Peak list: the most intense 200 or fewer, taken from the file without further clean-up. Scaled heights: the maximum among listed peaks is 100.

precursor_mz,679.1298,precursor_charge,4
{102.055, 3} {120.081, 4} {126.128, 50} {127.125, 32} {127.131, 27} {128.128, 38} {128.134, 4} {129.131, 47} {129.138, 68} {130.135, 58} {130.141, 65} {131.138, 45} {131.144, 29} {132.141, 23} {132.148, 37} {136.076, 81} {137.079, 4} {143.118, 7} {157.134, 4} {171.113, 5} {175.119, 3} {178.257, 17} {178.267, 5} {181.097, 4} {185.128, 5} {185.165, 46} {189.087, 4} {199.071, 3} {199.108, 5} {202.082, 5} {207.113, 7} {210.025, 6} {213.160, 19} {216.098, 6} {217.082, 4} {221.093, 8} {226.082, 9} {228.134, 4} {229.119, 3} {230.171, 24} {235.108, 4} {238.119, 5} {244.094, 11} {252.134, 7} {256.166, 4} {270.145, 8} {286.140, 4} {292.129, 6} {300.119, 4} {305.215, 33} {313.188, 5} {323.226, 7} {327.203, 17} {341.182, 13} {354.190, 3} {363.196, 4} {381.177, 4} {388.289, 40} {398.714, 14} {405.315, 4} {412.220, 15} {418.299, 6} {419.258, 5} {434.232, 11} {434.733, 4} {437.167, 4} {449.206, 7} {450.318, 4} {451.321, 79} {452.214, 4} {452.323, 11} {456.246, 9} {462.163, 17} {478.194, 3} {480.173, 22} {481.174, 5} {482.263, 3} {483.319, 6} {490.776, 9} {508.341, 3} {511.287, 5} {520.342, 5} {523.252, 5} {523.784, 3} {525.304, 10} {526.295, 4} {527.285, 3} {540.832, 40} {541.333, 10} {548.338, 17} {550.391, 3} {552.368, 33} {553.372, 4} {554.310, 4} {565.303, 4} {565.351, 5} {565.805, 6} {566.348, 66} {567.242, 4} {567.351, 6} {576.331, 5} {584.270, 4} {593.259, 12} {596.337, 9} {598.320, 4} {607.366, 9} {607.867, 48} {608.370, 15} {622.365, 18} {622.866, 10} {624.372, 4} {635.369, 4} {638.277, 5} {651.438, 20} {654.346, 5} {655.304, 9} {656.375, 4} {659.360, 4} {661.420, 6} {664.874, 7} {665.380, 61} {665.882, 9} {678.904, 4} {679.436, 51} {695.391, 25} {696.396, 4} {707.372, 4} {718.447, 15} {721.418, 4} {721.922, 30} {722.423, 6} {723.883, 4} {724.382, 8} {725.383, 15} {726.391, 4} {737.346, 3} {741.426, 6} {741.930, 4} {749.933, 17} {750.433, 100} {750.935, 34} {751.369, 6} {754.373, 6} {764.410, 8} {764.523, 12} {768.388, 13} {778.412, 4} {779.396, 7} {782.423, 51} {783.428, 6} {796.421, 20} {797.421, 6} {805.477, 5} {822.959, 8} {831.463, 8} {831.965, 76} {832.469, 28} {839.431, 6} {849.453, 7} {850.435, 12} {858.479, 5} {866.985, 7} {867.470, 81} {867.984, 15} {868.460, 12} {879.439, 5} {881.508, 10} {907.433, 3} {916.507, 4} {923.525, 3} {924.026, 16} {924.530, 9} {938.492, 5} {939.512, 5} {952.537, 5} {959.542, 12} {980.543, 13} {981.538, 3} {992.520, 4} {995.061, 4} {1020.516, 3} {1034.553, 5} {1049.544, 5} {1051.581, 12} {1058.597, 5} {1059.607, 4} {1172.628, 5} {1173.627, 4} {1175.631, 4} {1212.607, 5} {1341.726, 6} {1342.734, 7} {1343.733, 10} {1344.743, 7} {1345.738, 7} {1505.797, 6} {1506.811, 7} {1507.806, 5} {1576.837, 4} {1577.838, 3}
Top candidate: VINEPTAAALAYGLDK[TMTpro]SEDK[TMTpro] (prob. 0.99)
Chemical formula: C108[13C]14H199N25[15N]4O39 | Theoretical neutral mass: 2712.4831 Da | Bonds covered: 17 of 19 | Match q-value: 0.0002 | Taxon: Mus musculus | Residues the ladder does not order: V1-I2, P5-T6
Ion assignments: Imm-E 102.055, tag reporter 126.128, tag reporter 127.125, tag reporter 127.131, tag reporter 128.128, tag reporter 128.134, tag reporter 129.131, tag reporter 129.138, tag reporter 130.135, tag reporter 130.141, tag reporter 131.138, tag reporter 131.144, tag reporter 132.141, tag reporter 132.148, Imm-Y 136.076, Imm-Y M+1 137.079, internal GL-CO 143.118, internal AL-CO 157.134, internal GL 171.113, internal PT-H2O 181.097, internal AL 185.128, a2 185.165, internal SE-CO 189.087, internal SE-H2O 199.071, internal PT 199.108, internal AY-CO 207.113, b2 213.160, internal NE-CO 216.098, internal SE 217.082, internal YG 221.093, internal NE-H2O 226.082, internal IN 228.134, internal LD 229.119, internal AY 235.108, internal NE 244.094, internal PTA-H2O 252.134, internal AAL 256.166, internal PTA 270.145, internal GLD 286.140, internal AYG 292.129, tag ion 305.215, b3 327.203, internal PTAA 341.182, internal PTAAA 412.220, internal YGLD 449.206, y1 451.321, y1 M+1 452.323, b4 456.246, internal K[TMTpro]S 520.342, internal PTAAAL 525.304, y2-H2O 548.338, y2 566.348, y2 M+1 567.351, y5++ 607.867, y5++ M+1 608.370, internal DK[TMTpro]S 635.369, b6 654.346, y6-H2O++ 656.375, internal LDK[TMTpro] 661.420, y6++ 665.380, y6++ M+1 665.882, y3 695.391, y3 M+1 696.396, b7-H2O 707.372, internal GLDK[TMTpro] 718.447, y7++ 721.922, y7++ M+1 722.423, b7 725.383, b7 M+1 726.391, y8-H2O++ 741.426, y8-H2O++ M+1 741.930, y8++ 750.433, y8++ M+1 750.935, y4-H2O 764.410, b8-H2O 778.412, b8-NH3 779.396, y4 782.423, y4 M+1 783.428, b8 796.421, b8 M+1 797.421, y9-H2O++ 822.959, y9++ 831.965, y9++ M+1 832.469, b9-H2O 849.453, b9-NH3 850.435, y10-H2O++ 858.479, y11++ 924.026, y11++ M+1 924.530, y12++ 959.542, b10 980.543, b10 M+1 981.538, y13++ 995.061, b11-NH3 1034.553, b11 1051.581

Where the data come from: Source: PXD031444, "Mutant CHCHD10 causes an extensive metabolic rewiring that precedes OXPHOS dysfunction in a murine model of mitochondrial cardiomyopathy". Sample origin: Mus musculus. The sample: material: heart. Proteins were cut into peptides with trypsin. MS/MS on Orbitrap Fusion Lumos, fragmentation by HCD.